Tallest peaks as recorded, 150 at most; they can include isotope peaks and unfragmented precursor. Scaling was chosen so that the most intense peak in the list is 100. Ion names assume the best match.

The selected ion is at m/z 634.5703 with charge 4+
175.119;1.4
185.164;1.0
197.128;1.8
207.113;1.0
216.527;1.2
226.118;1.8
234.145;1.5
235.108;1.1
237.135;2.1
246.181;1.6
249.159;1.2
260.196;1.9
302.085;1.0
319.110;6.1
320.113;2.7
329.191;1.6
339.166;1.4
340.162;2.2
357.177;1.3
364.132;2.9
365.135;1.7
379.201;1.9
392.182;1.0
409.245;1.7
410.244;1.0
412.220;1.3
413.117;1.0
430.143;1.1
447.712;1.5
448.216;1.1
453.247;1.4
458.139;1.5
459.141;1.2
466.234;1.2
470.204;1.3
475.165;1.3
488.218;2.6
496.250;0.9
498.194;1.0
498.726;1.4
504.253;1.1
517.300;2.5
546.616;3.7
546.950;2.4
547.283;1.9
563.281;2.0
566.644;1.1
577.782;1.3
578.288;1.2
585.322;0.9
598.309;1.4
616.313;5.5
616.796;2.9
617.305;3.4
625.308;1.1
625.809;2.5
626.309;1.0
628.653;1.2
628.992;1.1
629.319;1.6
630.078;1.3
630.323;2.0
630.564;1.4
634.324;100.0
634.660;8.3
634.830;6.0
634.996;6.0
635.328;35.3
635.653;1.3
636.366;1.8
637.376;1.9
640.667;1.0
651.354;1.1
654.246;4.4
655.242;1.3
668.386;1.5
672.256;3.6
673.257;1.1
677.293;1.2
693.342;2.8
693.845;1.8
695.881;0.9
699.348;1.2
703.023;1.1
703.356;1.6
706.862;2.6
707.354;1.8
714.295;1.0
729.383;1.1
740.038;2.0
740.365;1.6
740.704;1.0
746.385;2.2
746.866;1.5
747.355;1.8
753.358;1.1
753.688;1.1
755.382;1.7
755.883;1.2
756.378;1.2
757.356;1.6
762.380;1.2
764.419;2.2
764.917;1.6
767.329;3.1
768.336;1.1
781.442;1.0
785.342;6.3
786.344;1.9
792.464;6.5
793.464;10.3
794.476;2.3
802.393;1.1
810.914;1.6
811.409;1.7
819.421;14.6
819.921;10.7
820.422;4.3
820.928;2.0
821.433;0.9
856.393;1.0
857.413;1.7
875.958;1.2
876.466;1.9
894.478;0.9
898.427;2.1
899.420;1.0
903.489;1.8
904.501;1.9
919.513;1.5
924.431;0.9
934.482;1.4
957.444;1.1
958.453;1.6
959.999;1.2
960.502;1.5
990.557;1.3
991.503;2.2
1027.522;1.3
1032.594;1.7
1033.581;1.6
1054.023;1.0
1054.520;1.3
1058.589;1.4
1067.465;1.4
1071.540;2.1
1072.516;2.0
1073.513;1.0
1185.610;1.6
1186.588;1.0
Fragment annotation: y14²⁺ at 819.421, y14²⁺+i at 819.921, b8 at 785.342, b7-H2O at 654.246, y14²⁺+2i at 820.422, y14³⁺ at 546.616, b7 at 672.256, b8-H2O at 767.329, y12²⁺ at 706.862, y14³⁺+i at 546.950, int(PQN) at 340.162, b20-H2O²⁺ at 1071.540, b9 at 898.427, y14²⁺+3i at 820.928, y9 at 1072.516, p-NH3⁴⁺ at 630.323, y14³⁺+2i at 547.283, b8+i at 786.344, y15²⁺+i at 876.466, y7 at 857.413, y14-NH3²⁺+i at 811.409, y14-NH3²⁺ at 810.914, y10 at 1185.610, int(LPQN) at 453.247, p-H2O⁴⁺ at 630.078, y13-NH3²⁺ at 762.380, y15²⁺ at 875.958, b8-H2O+i at 768.336, b7+i at 673.257, b5 at 498.194, b22-NH3²⁺ at 1186.588, y9+i at 1073.513
Candidate sequences:
1. HSSDASSLLPQNILSQTSRHNDK (confidence 90%)
Modifications: none; Formula: C104H171N35O39; Mass error: +1.9 ppm; Bonds covered: 8 of 22; From protein: WW domain-containing adapter protein with coiled-coil (Wac, Q924H7); Residues: 208-230; Neutral mass: 2534.252 Da

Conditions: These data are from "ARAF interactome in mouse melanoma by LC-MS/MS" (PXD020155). Sample origin: Mus musculus. The sample: strain: NRAS-mutated mouse melanoma cells; material: cultured melanoma cells; medium: HAM F-12 with 10% fetal bovine serum; extract: anti-ARAF immunoprecipitation, on-bead tryptic digest. Proteolysis was carried out with trypsin. Instrument = Q Exactive HF-X; fragmentation = HCD.